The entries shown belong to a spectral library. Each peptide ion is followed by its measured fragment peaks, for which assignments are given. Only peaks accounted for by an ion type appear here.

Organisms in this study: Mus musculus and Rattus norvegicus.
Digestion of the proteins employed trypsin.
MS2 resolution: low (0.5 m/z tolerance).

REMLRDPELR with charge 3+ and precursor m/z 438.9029
    175.1(9) y1+
    288.1(39) y2+
    343.8(10) b5++
    401.3(98) b6++
    514.3(100) y4+
    530.3(11) b4+
    579.8(7) y9++
Certainty: 0.99